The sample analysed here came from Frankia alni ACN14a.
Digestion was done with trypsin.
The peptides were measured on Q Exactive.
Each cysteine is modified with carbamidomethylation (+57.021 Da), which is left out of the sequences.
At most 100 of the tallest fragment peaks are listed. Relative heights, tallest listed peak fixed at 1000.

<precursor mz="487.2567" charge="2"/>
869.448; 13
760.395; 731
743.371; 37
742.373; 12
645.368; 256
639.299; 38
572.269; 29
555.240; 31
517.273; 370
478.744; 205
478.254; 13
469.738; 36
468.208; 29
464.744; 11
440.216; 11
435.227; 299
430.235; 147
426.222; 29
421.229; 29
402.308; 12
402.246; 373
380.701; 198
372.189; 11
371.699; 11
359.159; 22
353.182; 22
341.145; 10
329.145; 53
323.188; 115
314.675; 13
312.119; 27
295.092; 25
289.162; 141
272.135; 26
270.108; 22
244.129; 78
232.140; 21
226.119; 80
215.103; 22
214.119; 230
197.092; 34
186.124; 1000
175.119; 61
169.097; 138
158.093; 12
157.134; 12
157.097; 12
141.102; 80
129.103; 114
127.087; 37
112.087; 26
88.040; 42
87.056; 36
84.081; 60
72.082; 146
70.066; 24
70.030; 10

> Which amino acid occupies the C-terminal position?
That is arginine (R).

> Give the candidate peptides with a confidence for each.
NVDKDLGGR, probability 99%

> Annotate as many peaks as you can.
72.082 (imm. V), 84.081 (imm. K-NH3), 87.056 (a1+), 88.040 (imm. D), 112.087 (imm. R-NH3), 158.093 (y1-NH3+), 175.119 (y1+), 186.124 (a2+), 197.092 (b2-NH3+), 214.119 (b2+), 215.103 (int VD), 232.140 (y2+), 244.129 (int DK), 272.135 (y3-NH3+), 289.162 (y3+), 312.119 (b3-NH3+), 314.675 (y6-NH3++), 323.188 (y6++), 329.145 (b3+), 359.159 (int DKD), 371.699 (y7-H2O++), 372.189 (y7-NH3++), 380.701 (y7++), 402.246 (y4+), 421.229 (y8-H2O++), 430.235 (y8++), 440.216 (b4-NH3+), 478.254 (p-H2O++), 478.744 (p-NH3++), 517.273 (y5+), 555.240 (b5-NH3+), 572.269 (b5+), 645.368 (y6+), 742.373 (b7+), 743.371 (y7-NH3+), 760.395 (y7+)

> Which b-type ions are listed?
b2, b3, b5 and b7.

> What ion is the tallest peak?
The peak at m/z 186.124 is assigned to a2+, which represents the first 2 residues (NV), charge 1+, minus CO.